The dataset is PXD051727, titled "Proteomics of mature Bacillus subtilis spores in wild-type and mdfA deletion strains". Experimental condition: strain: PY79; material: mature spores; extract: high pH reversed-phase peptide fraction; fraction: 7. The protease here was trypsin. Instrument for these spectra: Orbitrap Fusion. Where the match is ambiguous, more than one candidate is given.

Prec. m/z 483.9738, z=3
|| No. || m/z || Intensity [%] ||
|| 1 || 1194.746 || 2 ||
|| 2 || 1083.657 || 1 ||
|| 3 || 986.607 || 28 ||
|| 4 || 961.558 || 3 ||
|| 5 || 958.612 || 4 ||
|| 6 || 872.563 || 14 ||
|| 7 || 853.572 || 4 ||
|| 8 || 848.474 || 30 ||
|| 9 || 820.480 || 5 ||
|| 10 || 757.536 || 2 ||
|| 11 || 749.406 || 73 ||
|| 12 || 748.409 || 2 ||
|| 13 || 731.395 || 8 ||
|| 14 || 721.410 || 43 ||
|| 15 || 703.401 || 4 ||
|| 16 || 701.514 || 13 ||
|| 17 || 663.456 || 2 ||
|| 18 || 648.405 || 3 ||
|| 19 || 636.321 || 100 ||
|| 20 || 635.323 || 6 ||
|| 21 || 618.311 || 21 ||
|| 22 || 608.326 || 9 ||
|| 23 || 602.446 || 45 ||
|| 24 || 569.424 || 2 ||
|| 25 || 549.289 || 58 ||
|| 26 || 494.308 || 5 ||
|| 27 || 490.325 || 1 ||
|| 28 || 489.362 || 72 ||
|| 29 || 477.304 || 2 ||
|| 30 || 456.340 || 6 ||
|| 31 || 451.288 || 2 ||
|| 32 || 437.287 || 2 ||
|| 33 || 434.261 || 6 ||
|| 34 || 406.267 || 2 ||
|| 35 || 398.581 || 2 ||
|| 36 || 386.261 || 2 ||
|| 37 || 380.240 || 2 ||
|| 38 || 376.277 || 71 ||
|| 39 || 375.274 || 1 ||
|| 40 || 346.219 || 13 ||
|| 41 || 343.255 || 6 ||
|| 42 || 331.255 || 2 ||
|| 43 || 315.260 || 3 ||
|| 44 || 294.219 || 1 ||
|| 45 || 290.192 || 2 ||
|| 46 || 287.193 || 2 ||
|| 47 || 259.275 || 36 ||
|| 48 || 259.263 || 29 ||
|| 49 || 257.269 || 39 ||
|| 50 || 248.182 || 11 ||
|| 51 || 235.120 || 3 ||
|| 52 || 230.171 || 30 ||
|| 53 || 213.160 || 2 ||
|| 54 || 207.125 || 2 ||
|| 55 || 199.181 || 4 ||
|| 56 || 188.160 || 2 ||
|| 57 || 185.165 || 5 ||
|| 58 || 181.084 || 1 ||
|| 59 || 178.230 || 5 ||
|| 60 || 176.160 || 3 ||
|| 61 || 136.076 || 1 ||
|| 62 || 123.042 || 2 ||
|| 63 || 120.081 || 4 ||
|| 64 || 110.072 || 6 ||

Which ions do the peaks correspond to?
636.321: b4 | 749.406: b5 | 489.362: y2 | 376.277: y1 | 549.289: b3 | 602.446: y3 | 721.410: a5 | 230.171: intact tag | 848.474: b6 | 618.311: b4-H2O | 701.514: y4 | 608.326: a4 | 731.395: b5-H2O | 434.261: b2 | 820.480: a6 | 185.165: internal IV-CO | 120.081: imm(F) | 961.558: b7 | 287.193: b1 | 406.267: a2 | 213.160: internal IV

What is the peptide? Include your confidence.
[+229.1629]-GFDSIVLLK[+229.1629]
P(correct): 99%